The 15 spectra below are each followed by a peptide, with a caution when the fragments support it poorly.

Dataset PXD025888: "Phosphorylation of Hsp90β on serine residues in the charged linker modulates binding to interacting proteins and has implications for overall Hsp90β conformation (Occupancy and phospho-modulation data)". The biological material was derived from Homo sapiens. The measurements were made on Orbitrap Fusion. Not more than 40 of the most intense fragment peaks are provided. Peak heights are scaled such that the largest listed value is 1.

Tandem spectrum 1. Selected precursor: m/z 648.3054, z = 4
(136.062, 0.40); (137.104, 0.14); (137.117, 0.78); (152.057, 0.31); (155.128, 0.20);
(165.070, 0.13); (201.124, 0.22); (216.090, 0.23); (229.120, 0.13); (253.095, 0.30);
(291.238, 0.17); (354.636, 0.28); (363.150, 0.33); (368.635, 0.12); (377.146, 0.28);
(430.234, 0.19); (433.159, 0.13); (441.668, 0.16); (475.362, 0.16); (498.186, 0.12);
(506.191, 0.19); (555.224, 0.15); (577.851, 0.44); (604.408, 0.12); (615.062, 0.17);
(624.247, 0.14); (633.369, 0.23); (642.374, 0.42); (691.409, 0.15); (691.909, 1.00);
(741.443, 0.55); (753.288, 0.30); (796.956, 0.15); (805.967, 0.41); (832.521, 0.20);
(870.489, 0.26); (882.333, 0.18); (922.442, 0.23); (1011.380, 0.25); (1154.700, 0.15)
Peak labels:
  155.13 y1
  291.24 y2
  475.36 y4
  604.41 y5
  832.52 y7
  1154.70 y10
  577.85 y10^2
  642.37 y11^2
  691.91 y12^2
  741.44 y13^2
  805.97 y14^2
  870.49 y15^2
  253.10 b2
  555.22 b5
  137.12 y1-18
  633.37 y11-18^2
  796.96 y14-18^2
  624.25 b6-98
  753.29 b7-98
  377.15 b7-98^2
  882.33 b8-98
  441.67 b8-98^2
  1011.38 b9-98
  506.19 b9-98^2
  201.12 internal-EV-28
  229.12 internal-EV
Candidate sequences:
- DHSSQS(+79.97)EEEVVEGEK(+8.01)EVEALK(+8.01)K(+8.01) [0.45]
- DHS(+79.97)SQSEEEVVEGEK(+8.01)EVEALK(+8.01)K(+8.01) [0.30]
- DHSS(+79.97)QSEEEVVEGEK(+8.01)EVEALK(+8.01)K(+8.01) [0.25]

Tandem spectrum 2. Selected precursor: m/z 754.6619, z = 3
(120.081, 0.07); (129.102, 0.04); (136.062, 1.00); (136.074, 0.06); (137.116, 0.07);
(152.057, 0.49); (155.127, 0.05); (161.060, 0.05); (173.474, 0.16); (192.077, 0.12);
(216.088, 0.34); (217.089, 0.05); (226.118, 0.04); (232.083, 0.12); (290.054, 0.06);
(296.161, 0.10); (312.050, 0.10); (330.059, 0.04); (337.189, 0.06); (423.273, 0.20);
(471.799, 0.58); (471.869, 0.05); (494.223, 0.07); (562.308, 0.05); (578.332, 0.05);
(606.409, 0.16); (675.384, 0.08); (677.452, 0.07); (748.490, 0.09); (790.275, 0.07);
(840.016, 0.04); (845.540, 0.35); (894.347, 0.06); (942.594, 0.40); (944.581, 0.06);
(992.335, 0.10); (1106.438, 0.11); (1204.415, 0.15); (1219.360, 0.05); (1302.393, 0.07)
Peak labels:
  155.13 y1
  606.41 y5
  677.45 y6
  748.49 y7
  845.54 y8
  423.27 y8^2
  942.59 y9
  471.80 y9^2
  296.16 b2
  232.08 b3^2
  1219.36 b9
  137.12 y1-18
  578.33 y11-17^2
  494.22 b4-98
  790.28 b6-98
  992.34 b8-98
  1302.39 b10-18
  226.12 internal-PQ
  337.19 internal-PPAA
  562.31 internal-PPAAPQ
Candidate sequences:
- R(+10.01)ES(+79.97)ES(+79.97)ESDETPPAAPQLIK(+8.01) [0.70]
- R(+10.01)ES(+79.97)ESES(+79.97)DETPPAAPQLIK(+8.01) [0.20]
- R(+10.01)ESES(+79.97)ES(+79.97)DETPPAAPQLIK(+8.01) [0.05]

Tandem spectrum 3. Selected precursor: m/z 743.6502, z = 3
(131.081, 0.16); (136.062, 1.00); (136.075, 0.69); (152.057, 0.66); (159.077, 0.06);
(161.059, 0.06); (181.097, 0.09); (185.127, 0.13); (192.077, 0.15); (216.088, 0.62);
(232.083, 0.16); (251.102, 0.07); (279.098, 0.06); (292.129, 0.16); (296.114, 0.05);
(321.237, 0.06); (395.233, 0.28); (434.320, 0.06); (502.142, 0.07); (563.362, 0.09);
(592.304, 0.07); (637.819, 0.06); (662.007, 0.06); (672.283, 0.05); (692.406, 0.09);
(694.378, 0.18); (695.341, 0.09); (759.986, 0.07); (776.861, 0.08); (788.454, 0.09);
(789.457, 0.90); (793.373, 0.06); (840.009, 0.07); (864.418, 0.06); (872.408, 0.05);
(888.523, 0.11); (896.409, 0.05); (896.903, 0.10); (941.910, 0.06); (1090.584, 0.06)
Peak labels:
  185.13 y1
  321.24 y2
  434.32 y3
  563.36 y4
  692.41 y5
  789.46 y6
  395.23 y6^2
  888.52 y7
  1090.58 y9
  159.08 b2
  637.82 y11-98^2
  776.86 y13-98^2
  131.08 a2
  251.10 internal-YD-28
  279.10 internal-YD
  292.13 internal-YQ
  136.08 immonium Y
Candidate sequences:
- SAYQEYDS(+79.97)DSDVPEELK(+8.01)R(+10.01) [0.85]
- SAYQEYDSDS(+79.97)DVPEELK(+8.01)R(+10.01) [0.10]
Formula: C78[13C]12H136N17[15N]6O40P | Monoisotopic mass: 2227.9277 Da | Precursor error: +0.5 ppm

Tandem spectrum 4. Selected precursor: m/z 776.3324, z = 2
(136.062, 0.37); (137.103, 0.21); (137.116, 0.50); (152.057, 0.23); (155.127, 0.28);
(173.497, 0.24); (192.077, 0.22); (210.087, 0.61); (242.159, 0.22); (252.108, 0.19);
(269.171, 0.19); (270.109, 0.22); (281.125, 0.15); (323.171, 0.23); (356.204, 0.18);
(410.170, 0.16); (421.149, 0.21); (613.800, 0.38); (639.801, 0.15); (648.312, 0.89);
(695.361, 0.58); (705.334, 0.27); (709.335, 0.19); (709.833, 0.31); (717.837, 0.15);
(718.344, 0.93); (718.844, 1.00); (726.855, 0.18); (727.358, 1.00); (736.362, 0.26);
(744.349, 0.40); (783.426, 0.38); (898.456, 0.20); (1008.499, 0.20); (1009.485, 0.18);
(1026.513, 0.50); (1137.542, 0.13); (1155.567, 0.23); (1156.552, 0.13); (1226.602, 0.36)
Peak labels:
  155.13 y1
  269.17 y2
  356.20 y3
  783.43 y6
  898.46 y7
  1026.51 y8
  1226.60 y10
  613.80 y10^2
  137.12 y1-18
  1008.50 y8-18
  1009.49 y8-17
  1137.54 y9-18
  648.31 y11-98^2
Candidate sequences:
- GTS(+79.97)AEQDNR(+10.01)FSNK(+8.01) [0.98]
Formula: C46[13C]12H93N14[15N]6O27P | Monoisotopic mass: 1550.6481 Da | Precursor error: +1.4 ppm

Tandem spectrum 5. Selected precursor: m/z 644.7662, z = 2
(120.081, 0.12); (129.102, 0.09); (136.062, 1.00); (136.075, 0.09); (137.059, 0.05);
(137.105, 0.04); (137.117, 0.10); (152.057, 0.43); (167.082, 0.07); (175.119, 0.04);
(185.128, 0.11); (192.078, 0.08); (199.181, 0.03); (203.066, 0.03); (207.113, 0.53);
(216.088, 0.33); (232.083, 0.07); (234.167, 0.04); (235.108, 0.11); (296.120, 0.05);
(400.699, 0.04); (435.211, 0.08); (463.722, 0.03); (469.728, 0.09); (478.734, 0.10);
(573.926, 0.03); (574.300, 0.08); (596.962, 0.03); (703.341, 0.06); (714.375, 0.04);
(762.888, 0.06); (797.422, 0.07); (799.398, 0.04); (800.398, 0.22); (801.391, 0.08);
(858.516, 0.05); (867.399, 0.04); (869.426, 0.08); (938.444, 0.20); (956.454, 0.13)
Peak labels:
  185.13 y1
  574.30 y4
  703.34 y5
  800.40 y6
  400.70 y6^2
  235.11 b2
  869.43 y7-98
  435.21 y7-98^2
  956.45 y8-98
  478.73 y8-98^2
  207.11 a2
  120.08 immonium F
  801.39 y6 13C
Candidate sequences:
- SFSS(+79.97)PENFQR(+10.01) [0.98]
Formula: C46[13C]6H76N11[15N]4O21P | Monoisotopic mass: 1287.5161 Da | Precursor error: +1.4 ppm

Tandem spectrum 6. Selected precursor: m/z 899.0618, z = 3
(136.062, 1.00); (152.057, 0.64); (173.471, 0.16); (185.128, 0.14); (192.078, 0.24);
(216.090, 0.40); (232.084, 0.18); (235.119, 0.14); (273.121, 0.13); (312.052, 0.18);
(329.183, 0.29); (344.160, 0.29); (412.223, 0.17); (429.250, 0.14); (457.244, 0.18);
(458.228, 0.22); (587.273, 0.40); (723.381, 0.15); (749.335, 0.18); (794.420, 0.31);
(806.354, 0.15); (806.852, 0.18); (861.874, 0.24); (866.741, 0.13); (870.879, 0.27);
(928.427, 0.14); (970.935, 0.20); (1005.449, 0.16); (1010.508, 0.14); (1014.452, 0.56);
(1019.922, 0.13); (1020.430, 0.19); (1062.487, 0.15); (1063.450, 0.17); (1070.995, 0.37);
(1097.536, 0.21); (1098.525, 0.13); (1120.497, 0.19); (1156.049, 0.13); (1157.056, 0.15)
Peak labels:
  185.13 y1
  329.18 y3
  458.23 y4
  587.27 y5
  723.38 y6
  794.42 y7
  1010.51 y9
  1097.54 y10
  1019.92 y18^2
  1063.45 y19^2
  344.16 b4
  457.24 b5
  749.34 y14-98^2
  806.35 y15-98^2
  870.88 y16-98^2
  970.94 y18-98^2
  1014.45 y19-98^2
  1071.00 y20-98^2
  1156.05 y22-98^2
  429.25 a5
  273.12 internal-SQG
  806.85 y15-98^2 13C
  1020.43 y18^2 13C
  1098.53 y10 13C
Candidate sequences:
- ASQGLLSSIENS(+79.97)ESDSSEAK(+8.01)EEGSR(+10.01) [0.50]
- ASQGLLSSIENSES(+79.97)DSSEAK(+8.01)EEGSR(+10.01) [0.45]

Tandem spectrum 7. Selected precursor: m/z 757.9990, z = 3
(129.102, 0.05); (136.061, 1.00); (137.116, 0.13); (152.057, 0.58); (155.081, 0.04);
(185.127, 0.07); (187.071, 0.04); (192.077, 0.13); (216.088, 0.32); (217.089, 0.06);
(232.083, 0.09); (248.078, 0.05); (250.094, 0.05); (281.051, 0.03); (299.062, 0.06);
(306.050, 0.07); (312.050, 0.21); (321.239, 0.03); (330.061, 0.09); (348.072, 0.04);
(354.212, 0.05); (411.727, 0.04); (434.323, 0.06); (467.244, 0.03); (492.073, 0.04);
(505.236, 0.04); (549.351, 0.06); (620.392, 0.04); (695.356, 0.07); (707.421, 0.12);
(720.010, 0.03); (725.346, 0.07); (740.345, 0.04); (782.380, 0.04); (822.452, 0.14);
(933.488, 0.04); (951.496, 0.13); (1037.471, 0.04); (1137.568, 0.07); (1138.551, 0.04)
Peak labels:
  185.13 y1
  321.24 y2
  434.32 y3
  549.35 y4
  620.39 y5
  707.42 y6
  354.21 y6^2
  822.45 y7
  411.73 y7^2
  951.50 y8
  1137.57 y10
  695.36 b6
  782.38 b7
  933.49 y8-18
  467.24 y8-18^2
  740.35 y14-98^2
  1037.47 b10-98
  725.35 precursor-98^3
Candidate sequences:
- K(+8.01)DSNELSDS(+79.97)AGEEDSADLK(+8.01)R(+10.01) [0.85]
- K(+8.01)DSNELS(+79.97)DSAGEEDSADLK(+8.01)R(+10.01) [0.15]
Formula: C67[13C]18H141N18[15N]8O43P | Monoisotopic mass: 2270.9750 Da | Precursor error: +0.1 ppm

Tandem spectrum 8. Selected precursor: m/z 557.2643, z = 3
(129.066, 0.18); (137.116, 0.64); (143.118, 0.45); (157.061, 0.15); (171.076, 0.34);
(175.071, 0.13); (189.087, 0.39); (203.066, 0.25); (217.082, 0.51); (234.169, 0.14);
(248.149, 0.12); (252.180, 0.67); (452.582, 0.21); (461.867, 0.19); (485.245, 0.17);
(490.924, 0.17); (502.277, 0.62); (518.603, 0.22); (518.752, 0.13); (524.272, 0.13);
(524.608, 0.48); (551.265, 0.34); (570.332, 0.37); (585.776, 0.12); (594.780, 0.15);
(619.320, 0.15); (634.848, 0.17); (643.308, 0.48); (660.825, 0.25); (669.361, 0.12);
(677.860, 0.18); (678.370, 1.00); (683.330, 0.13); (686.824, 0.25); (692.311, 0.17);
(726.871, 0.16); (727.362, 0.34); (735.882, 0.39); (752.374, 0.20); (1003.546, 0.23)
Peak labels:
  252.18 y2
  551.27 y9^2
  619.32 y10^2
  727.36 y12^2
  485.25 y12^3
  217.08 b2
  137.12 y1-18
  234.17 y2-18
  1003.55 y9-98
  502.28 y9-98^2
  570.33 y10-98^2
  634.85 y11-98^2
  678.37 y12-98^2
  735.88 y13-98^2
  660.83 b12-98^2
  189.09 a2
  524.61 precursor-98^3
  175.07 internal-DS-28
  203.07 internal-DS
Candidate sequences:
- TDSEK(+8.01)PFR(+10.01)GSQS(+79.97)PK(+8.01) [0.95]
Formula: C48[13C]18H107N12[15N]8O27P | Monoisotopic mass: 1668.7719 Da | Precursor error: -0.5 ppm

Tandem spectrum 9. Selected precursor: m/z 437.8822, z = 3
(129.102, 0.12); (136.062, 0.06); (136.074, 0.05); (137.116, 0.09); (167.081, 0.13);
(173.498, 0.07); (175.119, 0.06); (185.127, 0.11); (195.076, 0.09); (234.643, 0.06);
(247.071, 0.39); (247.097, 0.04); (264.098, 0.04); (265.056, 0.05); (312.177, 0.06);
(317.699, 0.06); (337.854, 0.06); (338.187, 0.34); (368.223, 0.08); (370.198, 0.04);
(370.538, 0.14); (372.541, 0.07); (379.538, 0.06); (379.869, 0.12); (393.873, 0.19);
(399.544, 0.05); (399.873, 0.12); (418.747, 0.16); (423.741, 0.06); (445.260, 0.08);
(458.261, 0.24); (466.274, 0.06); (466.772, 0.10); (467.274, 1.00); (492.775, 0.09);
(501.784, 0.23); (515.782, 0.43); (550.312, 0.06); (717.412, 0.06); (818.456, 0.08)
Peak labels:
  185.13 y1
  234.64 y4^2
  317.70 y5^2
  368.22 y6^2
  418.75 y7^2
  467.27 y8^2
  399.87 y10^3
  501.78 y9-98^2
  550.31 y10-98^2
  195.08 b2-17
  265.06 internal-PS(+79.97)
Candidate sequences:
- NPS(+79.97)PTTR(+10.01)PVSR(+10.01) [0.99]
Formula: C38[13C]12H87N10[15N]8O20P | Monoisotopic mass: 1310.6247 Da | Precursor error: +0.1 ppm

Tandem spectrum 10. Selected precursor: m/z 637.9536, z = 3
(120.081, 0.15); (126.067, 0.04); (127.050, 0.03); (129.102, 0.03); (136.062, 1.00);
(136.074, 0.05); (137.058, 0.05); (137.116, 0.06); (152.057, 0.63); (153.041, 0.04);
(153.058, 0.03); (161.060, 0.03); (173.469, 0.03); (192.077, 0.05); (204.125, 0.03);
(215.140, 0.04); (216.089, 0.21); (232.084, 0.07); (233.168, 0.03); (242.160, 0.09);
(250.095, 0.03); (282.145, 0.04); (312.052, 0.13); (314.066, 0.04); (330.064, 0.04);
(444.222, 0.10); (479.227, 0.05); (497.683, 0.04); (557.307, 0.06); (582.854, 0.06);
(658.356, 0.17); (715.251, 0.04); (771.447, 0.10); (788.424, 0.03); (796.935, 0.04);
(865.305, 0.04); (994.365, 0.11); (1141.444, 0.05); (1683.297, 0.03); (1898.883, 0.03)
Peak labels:
  242.16 y2
  444.22 y4
  557.31 y5
  658.36 y6
  771.45 y7
  282.15 b2
  865.31 b7
  994.37 b8
  497.68 b8^2
  1141.44 b9
  137.12 y1-18
  479.23 b4-98
  120.08 immonium F
Candidate sequences:
- R(+10.01)DS(+79.97)QSSNEFLTISDSK(+8.01) [0.65]
- R(+10.01)DSQS(+79.97)SNEFLTISDSK(+8.01) [0.15]
- R(+10.01)DSQSS(+79.97)NEFLTISDSK(+8.01) [0.15]

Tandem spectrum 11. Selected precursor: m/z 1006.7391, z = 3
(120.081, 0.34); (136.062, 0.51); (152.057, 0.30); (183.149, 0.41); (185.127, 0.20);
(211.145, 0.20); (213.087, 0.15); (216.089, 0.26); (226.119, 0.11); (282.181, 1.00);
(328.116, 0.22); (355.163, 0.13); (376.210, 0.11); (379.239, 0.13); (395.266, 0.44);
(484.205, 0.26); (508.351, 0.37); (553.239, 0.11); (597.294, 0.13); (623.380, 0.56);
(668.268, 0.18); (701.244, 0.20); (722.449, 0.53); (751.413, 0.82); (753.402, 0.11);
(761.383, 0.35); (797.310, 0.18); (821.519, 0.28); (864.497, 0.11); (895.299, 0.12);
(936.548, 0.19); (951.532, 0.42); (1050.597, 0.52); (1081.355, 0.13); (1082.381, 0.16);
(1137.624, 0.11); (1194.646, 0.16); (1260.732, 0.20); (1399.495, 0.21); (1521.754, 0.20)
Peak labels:
  185.13 y1
  282.18 y2
  395.27 y3
  508.35 y4
  623.38 y5
  722.45 y6
  821.52 y7
  936.55 y8
  1050.60 y9
  1137.62 y10
  1194.65 y11
  1521.75 y14
  761.38 y14^2
  895.30 b8
  1081.36 b10
  553.24 b6-98
  668.27 b7-98
  797.31 b8-98
  1399.50 b14-98
  183.15 internal-LP-28
  211.15 internal-LP
  213.09 internal-PD
  328.12 internal-PDD
Candidate sequences:
- HS(+79.97)TSGTDEGEDGDEPDDGSNDVVDLLPR(+10.01) [0.40]
- HSTS(+79.97)GTDEGEDGDEPDDGSNDVVDLLPR(+10.01) [0.35]
- HST(+79.97)SGTDEGEDGDEPDDGSNDVVDLLPR(+10.01) [0.10]
- HSTSGT(+79.97)DEGEDGDEPDDGSNDVVDLLPR(+10.01) [0.10]

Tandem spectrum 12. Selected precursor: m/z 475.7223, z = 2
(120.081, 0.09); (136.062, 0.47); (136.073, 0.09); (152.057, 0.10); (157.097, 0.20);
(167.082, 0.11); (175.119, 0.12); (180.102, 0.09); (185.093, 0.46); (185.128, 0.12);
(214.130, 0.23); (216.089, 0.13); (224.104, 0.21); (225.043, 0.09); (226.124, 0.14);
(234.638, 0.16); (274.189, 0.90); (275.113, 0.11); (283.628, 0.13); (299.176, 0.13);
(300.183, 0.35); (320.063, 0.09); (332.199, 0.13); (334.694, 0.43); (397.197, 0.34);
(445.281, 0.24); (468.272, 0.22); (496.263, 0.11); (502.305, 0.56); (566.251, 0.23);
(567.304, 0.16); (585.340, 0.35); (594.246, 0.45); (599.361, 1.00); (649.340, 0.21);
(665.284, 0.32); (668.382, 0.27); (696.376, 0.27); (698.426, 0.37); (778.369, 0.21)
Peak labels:
  185.13 y1
  332.20 y2
  445.28 y3
  502.31 y4
  599.36 y5
  300.18 y5^2
  185.09 b2
  668.38 y6-98
  334.69 y6-98^2
  167.08 b2-18
  157.10 a2
  120.08 immonium F
Candidate sequences:
- SPS(+79.97)PGLFR(+10.01) [0.95]
Formula: C33[13C]6H62N7[15N]4O14P | Monoisotopic mass: 949.4298 Da | Precursor error: +0.3 ppm

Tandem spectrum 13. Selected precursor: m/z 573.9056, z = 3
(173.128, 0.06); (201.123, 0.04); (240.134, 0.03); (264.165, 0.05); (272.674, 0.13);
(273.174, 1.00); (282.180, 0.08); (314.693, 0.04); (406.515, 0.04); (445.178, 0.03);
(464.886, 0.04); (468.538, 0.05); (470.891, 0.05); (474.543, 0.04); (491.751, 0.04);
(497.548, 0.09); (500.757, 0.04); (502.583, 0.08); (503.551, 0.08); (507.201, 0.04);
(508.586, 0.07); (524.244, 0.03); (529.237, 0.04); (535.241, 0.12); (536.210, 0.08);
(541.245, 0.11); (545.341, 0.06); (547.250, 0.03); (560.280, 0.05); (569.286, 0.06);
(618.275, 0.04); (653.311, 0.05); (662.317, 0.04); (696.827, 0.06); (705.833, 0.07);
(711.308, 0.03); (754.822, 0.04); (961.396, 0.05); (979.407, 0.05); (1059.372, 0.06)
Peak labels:
  282.18 y2
  545.34 y4
  273.17 y4^2
  507.20 y12^3
  536.21 y13^3
  201.12 b2
  524.24 b5
  264.17 y2-18
  314.69 y5-98^2
  618.28 y10-98^2
  711.31 y12-98^2
  754.82 y13-98^2
  240.13 b3-18
  173.13 a2
  541.25 precursor-98^3
  445.18 internal-T(+79.97)PR(+10.01)
Candidate sequences:
- LSGEHS(+79.97)ESST(+79.97)PR(+10.01)PR(+10.01) [0.45]
- LSGEHSESS(+79.97)T(+79.97)PR(+10.01)PR(+10.01) [0.25]
- LSGEHSES(+79.97)ST(+79.97)PR(+10.01)PR(+10.01) [0.20]

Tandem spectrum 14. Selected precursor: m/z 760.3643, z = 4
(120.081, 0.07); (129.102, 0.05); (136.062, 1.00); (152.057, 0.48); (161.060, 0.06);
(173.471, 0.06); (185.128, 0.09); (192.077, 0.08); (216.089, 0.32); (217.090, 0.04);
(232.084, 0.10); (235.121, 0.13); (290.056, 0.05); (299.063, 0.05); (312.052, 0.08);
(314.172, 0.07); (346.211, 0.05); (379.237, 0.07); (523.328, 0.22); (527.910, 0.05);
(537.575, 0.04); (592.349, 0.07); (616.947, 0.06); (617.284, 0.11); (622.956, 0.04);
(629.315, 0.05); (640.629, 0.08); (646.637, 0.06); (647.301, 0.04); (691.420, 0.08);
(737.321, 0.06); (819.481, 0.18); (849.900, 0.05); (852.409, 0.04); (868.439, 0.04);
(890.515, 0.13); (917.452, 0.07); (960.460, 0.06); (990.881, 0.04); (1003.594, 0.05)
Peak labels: no assignments
Candidate sequences: no reliable match

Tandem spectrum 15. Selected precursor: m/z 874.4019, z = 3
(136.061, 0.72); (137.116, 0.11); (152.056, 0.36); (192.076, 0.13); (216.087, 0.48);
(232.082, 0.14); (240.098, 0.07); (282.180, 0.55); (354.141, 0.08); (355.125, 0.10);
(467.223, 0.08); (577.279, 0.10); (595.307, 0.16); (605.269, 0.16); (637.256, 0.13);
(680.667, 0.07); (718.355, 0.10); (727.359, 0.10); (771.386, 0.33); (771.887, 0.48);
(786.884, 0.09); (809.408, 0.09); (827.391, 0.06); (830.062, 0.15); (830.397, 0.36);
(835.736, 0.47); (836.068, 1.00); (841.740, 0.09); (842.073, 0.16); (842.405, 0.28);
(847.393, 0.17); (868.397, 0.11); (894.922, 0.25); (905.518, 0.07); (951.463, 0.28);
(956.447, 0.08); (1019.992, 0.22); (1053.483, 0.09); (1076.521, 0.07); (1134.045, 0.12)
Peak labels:
  282.18 y2
  595.31 y5
  951.46 b8
  577.28 y5-18
  827.39 y7-98
  956.45 y8-98
  1053.48 y9-98
  786.88 y13-98^2
  830.40 y14-98^2
  894.92 y15-98^2
  1019.99 y17-98^2
  1076.52 y18-98^2
  1134.05 y19-98^2
  240.10 b2-17
  354.14 b3-18
  355.13 b3-17
  467.22 b4-18
  605.27 b5-17
  718.36 b6-17
  847.39 b7-17
  727.36 b12-17^2
  841.74 precursor-98^3
  868.40 precursor-18^3
  842.07 precursor-98^3 13C
  842.41 precursor-98^3 13C2
Candidate sequences:
- QQDLHLESPQR(+10.01)QPEYS(+79.97)PESPR(+10.01) [0.85]
- QQDLHLESPQR(+10.01)QPEYSPES(+79.97)PR(+10.01) [0.15]
Formula: C95[13C]12H166N25[15N]8O41P | Monoisotopic mass: 2620.1822 Da | Precursor error: +0.6 ppm